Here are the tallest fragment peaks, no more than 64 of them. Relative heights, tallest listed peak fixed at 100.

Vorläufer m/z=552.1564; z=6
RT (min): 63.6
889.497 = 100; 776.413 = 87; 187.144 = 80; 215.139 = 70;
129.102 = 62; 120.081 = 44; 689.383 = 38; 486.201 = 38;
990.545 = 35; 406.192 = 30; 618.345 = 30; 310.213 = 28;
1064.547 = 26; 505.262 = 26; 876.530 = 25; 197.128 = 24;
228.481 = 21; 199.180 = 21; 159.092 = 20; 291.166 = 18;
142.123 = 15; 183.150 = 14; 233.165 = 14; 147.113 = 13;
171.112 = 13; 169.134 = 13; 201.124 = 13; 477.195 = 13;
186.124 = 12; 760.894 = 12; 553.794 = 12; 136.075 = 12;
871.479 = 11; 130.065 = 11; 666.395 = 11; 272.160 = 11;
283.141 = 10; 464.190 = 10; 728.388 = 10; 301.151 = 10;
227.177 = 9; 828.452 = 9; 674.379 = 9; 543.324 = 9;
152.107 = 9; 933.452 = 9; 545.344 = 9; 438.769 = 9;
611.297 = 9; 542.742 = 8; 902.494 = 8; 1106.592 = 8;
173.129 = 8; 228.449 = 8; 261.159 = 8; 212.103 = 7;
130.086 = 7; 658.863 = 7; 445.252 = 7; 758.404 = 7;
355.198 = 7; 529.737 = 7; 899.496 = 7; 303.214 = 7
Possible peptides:
1. ILEGGPILPKKPPVKPPTEPIGFDLEIEKR, probability 0.60
Precursor neutral mass: 3306.895 Da
Annotation:
889.497 = 100 unknown; 776.413 = 87 unknown; 187.144 = 80 unknown; 215.139 = 70 unknown;
129.102 = 62 unknown; 120.081 = 44 imm(F); 689.383 = 38 unknown; 486.201 = 38 unknown;
990.545 = 35 unknown; 406.192 = 30 unknown; 618.345 = 30 unknown; 310.213 = 28 unknown;
1064.547 = 26 unknown; 505.262 = 26 unknown; 876.530 = 25 unknown; 197.128 = 24 unknown;
228.481 = 21 unknown; 199.180 = 21 a2; 159.092 = 20 unknown; 291.166 = 18 unknown;
142.123 = 15 unknown; 183.150 = 14 unknown; 233.165 = 14 unknown; 147.113 = 13 unknown;
171.112 = 13 unknown; 169.134 = 13 unknown; 201.124 = 13 unknown; 477.195 = 13 unknown;
186.124 = 12 unknown; 760.894 = 12 unknown; 553.794 = 12 y9^2; 136.075 = 12 unknown;
871.479 = 11 unknown; 130.065 = 11 unknown; 666.395 = 11 unknown; 272.160 = 11 unknown;
283.141 = 10 unknown; 464.190 = 10 unknown; 728.388 = 10 unknown; 301.151 = 10 unknown;
227.177 = 9 b2; 828.452 = 9 unknown; 674.379 = 9 y5; 543.324 = 9 unknown;
152.107 = 9 unknown; 933.452 = 9 unknown; 545.344 = 9 y4; 438.769 = 9 unknown;
611.297 = 9 unknown; 542.742 = 8 unknown; 902.494 = 8 y7; 1106.592 = 8 y9;
173.129 = 8 unknown; 228.449 = 8 unknown; 261.159 = 8 unknown; 212.103 = 7 unknown;
130.086 = 7 unknown; 658.863 = 7 y11^2; 445.252 = 7 unknown; 758.404 = 7 unknown;
355.198 = 7 unknown; 529.737 = 7 unknown; 899.496 = 7 unknown; 303.214 = 7 y2

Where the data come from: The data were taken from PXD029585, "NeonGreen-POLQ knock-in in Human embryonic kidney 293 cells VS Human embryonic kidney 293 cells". Origin (species): Homo sapiens. The digest was prepared with trypsin. Spectra were recorded on Orbitrap Exploris 480 using HCD fragmentation.